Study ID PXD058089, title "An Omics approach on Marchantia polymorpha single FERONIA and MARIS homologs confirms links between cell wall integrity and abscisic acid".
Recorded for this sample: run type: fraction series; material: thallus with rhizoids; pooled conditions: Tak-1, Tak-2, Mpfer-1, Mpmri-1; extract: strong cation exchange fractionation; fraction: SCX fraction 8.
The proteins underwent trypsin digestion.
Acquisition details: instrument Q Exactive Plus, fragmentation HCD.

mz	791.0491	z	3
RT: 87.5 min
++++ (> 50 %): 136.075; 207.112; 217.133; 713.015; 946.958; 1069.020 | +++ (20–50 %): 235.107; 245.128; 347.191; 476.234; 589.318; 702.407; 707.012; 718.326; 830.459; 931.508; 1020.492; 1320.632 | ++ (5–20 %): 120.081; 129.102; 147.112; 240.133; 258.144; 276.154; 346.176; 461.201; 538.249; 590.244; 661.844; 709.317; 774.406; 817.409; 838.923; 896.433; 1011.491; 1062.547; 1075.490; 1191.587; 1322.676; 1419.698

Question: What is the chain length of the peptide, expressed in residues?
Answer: Residue count: 20.

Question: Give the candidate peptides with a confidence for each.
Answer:
1. AYPFTDEKVEEMTQILEAEK - 0.99

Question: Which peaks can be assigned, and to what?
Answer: 120.081 [Imm-F] | 129.102 [y1-H2O] | 136.075 [Imm-Y] | 147.112 [y1] | 207.112 [a2] | 217.133 [int. PF-CO] | 235.107 [b2] | 245.128 [int. PF] | 258.144 [y2-H2O] | 276.154 [y2] | 346.176 [int. PFT] | 347.191 [y3] | 461.201 [int. PFTD] | 476.234 [y4] | 589.318 [y5] | 590.244 [int. PFTDE] | 702.407 [y6] | 713.015 [y18(3+)] | 774.406 [y13(2+)] | 830.459 [y7] | 838.923 [y14(2+)] | 896.433 [y15(2+)] | 931.508 [y8] | 946.958 [y16(2+)] | 1011.491 [y17-H2O(2+)] | 1020.492 [y17(2+)] | 1062.547 [y9] | 1069.020 [y18(2+)] | 1191.587 [y10] | 1320.632 [y11] | 1419.698 [y12]